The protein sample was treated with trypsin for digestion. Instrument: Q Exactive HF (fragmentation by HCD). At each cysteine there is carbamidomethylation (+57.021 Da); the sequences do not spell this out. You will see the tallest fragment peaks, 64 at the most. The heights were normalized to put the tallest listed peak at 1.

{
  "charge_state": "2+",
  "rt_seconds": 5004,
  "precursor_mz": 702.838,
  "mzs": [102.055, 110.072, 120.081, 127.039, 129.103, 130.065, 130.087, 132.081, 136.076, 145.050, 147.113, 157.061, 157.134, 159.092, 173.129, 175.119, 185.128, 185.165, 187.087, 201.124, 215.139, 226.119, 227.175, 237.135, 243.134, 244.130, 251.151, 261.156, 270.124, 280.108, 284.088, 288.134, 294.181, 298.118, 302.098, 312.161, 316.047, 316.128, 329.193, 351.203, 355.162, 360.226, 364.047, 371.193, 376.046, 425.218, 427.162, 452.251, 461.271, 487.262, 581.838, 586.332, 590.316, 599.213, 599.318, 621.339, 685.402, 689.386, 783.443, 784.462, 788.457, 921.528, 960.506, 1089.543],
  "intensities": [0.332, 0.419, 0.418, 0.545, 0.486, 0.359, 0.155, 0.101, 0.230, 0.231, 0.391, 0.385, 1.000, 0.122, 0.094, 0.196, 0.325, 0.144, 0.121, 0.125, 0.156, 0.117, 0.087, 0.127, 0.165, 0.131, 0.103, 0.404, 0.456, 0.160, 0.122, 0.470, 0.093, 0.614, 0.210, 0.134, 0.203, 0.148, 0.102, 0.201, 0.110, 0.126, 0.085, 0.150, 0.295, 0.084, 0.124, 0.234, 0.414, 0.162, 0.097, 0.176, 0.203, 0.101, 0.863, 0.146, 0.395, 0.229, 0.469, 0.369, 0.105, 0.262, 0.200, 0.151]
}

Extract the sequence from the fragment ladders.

The precursor is at m/z 702.838, its charge is 2+, and its neutral mass is 1403.661 Da.

y series, reading in from the C-terminus, initial value water plus a proton (19.018):
y1 147.113: +128.095 = K
y2 261.156: +114.043 = N
y3 360.226: +99.070 = V
y4 461.271: +101.045 = T
y5 590.316: +129.045 = E
y6 689.386: +99.070 = V
y7 788.457: +99.071 = V
y9 960.506: +172.049 = tentatively D + G, order unknown
y10 1089.543: +129.037 = E
From: last y ion; to: whole peptide (MH+); difference: 315.13 = tentatively E + W, order unknown

Reading, N- to C-terminus: <gap 315.13>E<gap 172.049>VVETVNK (unresolved stretches are given as masses).

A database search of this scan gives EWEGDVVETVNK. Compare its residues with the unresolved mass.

- EW: calculated 315.122, observed 315.13
- GD: calculated 172.048, observed 172.049
Whole peptide: calculated 1403.657 Da, measured 1403.661.

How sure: near certain
Interpreted peaks: 102.06 = a1; 129.10 = y1-18; 130.09 = y1-17; 147.11 = y1; 159.09 = imm W; 244.13 = y2-17; 261.16 = y2; 284.09 = int(EGD-18); 288.13 = a2; 298.12 = b2-18; 302.10 = int(EGD); 316.13 = b2; 360.23 = y3; 427.16 = b3-18; 452.25 = y8(2+); 461.27 = y4; 590.32 = y5; 599.21 = b5-18; 689.39 = y6; 788.46 = y7; 960.51 = y9; 1089.54 = y10
Apparently also in the isolation window: LEAGIHVVVGTPGR/2 at m/z 702.90, with 175.12 = y1; 243.13 = b2; 329.19 = y3; 371.19 = b4; 487.26 = y5; 586.33 = y6; 621.34 = b6; 685.40 = y7; 921.53 = y9